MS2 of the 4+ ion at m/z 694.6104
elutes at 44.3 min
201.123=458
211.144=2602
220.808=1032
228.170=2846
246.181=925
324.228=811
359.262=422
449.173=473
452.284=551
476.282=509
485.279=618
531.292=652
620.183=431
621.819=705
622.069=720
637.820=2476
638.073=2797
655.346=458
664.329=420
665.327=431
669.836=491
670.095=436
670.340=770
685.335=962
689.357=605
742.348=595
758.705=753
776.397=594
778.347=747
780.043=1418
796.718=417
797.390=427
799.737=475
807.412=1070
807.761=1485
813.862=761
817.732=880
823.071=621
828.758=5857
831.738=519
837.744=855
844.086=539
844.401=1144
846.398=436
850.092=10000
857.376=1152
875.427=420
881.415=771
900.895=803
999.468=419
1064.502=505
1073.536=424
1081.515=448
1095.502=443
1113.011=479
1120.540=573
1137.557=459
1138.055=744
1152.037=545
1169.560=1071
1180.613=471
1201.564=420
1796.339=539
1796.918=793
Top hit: VKPLLQVSRQEEEM[Oxidation]M[Oxidation]AKEEELVK (confidence 90%)
Modified residues: oxidation on M14 and oxidation on M15
Elemental formula: C118H203N31O41S2
Monoisotopic mass: 2774.4194 Da
Bonds covered: 8 of 22
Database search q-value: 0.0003
Measured neutral mass: 2774.412 Da
Residues the ladder does not order: V1-K2, Q6-V7, S8-Q10, E11-E20, V22-K23
Fragment matches:
246.181: y2 +VK
359.262: y3 +L
813.862: y13++
999.468: y16++ +SRQ
1113.011: y18++ +QV
742.348: y18+++
1169.560: y19++ +L
780.043: y19+++
817.732: y20+++ +L
850.092: y21+++ +P
637.820: y21++++
228.170: b2 +VK
844.086: b21+++
1137.557: y19-CH4SO++
211.144: b2-NH3
324.228: int(PLL)
452.284: int(PLLQ)
638.073: y21++++ iso1
1138.055: y19-CH4SO++ iso1

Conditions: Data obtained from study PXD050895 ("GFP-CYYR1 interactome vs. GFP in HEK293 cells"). The sample was taken from Homo sapiens. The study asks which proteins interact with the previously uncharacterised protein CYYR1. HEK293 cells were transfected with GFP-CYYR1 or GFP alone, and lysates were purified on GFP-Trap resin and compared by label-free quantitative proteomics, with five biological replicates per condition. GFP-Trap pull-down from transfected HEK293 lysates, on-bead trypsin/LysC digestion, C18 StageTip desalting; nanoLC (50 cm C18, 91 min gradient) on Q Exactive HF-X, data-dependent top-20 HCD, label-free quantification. Digestion: trypsin. Data were collected with HCD fragmentation on Q Exactive HF-X.